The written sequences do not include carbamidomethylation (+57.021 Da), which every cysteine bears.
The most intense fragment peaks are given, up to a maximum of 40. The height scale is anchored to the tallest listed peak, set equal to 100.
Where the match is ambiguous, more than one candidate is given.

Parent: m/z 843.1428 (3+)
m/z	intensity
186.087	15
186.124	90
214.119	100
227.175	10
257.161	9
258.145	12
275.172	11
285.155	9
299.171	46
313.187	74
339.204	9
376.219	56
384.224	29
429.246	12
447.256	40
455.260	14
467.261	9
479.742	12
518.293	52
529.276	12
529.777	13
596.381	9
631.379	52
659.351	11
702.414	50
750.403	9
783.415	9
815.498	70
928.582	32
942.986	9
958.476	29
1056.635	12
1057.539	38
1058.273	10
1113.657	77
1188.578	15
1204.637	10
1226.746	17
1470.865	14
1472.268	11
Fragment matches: y2 (275.172) | y3 (376.219) | y4 (447.256) | y5 (518.293) | y6 (631.379) | y7 (702.414) | y8 (815.498) | y9 (928.582) | y10 (1056.635) | y11 (1113.657) | y12 (1226.746) | y14 (1470.865) | b2 (214.119) | b3 (313.187) | b4 (384.224) | b5 (455.260) | b7 (659.351) | b11 (958.476) | b12 (1057.539) | b13 (1188.578) | y2-H2O (257.161) | y2-NH3 (258.145) | y4-H2O (429.246) | a2 (186.124) | int(GQ) (186.087) | int(LL) (227.175) | int(QGV) (285.155) | int(LGQ) (299.171)
Plausible peptides: {"NVVAAGFGGQGVMLLGQILALAATQK": "confident, 99%"}
Calculated monoisotopic mass: 2526.3992 Da
Precursor error: +2.9 ppm
Intensity explained: 89%
Backbone bonds with an ion: 19 of 25
Protein: Ketoisovalerate oxidoreductase subunit VorA (VOR) (2-oxoisovalerate oxidoreductase alpha chain) (2-oxoisovalerateferredoxin reductase subunit alpha) (COPRO5265_0787, B5Y8N7)
Residues: 4-29

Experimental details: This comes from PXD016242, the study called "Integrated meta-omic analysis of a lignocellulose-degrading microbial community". Sample conditions: organism: SEM1b microbial consortium (Ruminiclostridium thermocellum, Coprothermobacter proteolyticus, Methanothermobacter thermautotrophicus and others); material: cells from culture; medium: spruce cellulose medium; time: 13 h. The proteins underwent trypsin digestion. Mass spectrometer Q Exactive, fragmentation HCD.